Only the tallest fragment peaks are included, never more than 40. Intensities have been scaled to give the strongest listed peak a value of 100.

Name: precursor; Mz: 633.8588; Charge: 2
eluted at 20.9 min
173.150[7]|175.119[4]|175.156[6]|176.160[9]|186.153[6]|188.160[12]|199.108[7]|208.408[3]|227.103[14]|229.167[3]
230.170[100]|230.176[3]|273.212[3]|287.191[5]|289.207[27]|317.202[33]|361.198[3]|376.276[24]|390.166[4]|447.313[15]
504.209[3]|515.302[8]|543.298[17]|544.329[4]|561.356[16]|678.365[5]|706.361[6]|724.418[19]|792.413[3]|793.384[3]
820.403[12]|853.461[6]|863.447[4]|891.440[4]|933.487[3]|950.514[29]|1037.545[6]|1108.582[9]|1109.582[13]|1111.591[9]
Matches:
* [+229.1629]-SPEYNAK[+229.1629] (prob. 0.99)
Chemical formula: C51[13C]8H93N11[15N]2O17; Theoretical neutral mass: 1265.7021 Da; Mass error: +0.7 ppm; Intensity explained: 78%; Bond coverage: 6 of 6; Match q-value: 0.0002; Protein: Lysosomal alpha-mannosidase (MAN2B1, O00754); Protein's organism: Homo sapiens; Precursor neutral mass: 1265.703 Da; Stretches of unproven order: none
Fragment annotation: y1 +K[+229.1629] = 376.276, y2 +A = 447.313, y3 +N = 561.356, y4 +Y = 724.418, y5 +E = 853.461, y6 +P = 950.514, b1 +[+229.1629]-S = 317.202, b3 +PE = 543.298, b4 +Y = 706.361, b5 +N = 820.403, b6 +A = 891.440, y3-NH3 = 544.329, y6-NH3 = 933.487, a1 = 289.207, a3 = 515.302, a4 = 678.365, a5 = 792.413, a6 = 863.447, int(PE-CO) = 199.108, int(PE) = 227.103, int(PEY) = 390.166, int(PEYN) = 504.209, tag ion = 230.170

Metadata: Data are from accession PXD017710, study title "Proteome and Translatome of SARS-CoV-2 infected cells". Species: Homo sapiens. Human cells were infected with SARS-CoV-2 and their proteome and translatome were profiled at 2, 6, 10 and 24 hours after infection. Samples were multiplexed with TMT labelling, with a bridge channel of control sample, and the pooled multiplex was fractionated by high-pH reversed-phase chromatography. Experimental condition: run type: fraction series; material: cells; fraction: 3. The enzyme used for digestion was trypsin. The fragmentation method was HCD, and the measurements were made on Q Exactive HF.